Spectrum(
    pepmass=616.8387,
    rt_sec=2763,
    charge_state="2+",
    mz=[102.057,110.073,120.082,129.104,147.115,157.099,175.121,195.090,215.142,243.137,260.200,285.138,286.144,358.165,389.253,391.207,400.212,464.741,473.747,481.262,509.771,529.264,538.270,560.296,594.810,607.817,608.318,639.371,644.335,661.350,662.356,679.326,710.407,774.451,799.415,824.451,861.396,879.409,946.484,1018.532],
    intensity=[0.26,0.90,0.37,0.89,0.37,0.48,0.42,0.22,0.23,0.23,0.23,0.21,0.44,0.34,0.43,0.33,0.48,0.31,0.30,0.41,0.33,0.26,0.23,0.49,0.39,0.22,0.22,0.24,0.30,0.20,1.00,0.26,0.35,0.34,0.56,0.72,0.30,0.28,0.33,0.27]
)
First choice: ITGHNAFGFLR, probability 99%
PTMs: none | Monoisotopic mass: 1231.6462 Da | Precursor error: +13.5 ppm | Bond coverage: 7 of 10 | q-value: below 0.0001 | Order not shown by the fragments: F7-L10
What each peak is:
110.073 → immonium H
120.082 → immonium F
175.121 → y1+
215.142 → b2+
481.262 → y8++
509.771 → y9++
560.296 → y10++
639.371 → y5+
710.407 → y6+
824.451 → y7+
1018.532 → y9+

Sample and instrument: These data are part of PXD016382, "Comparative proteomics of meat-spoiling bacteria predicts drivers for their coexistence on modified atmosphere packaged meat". Experimental condition: material: bacterial cells; medium: meat simulation medium; time: exponential growth phase. The proteins were cleaved with trypsin. Spectra were acquired by HCD fragmentation; the instrument was Q Exactive HF-X.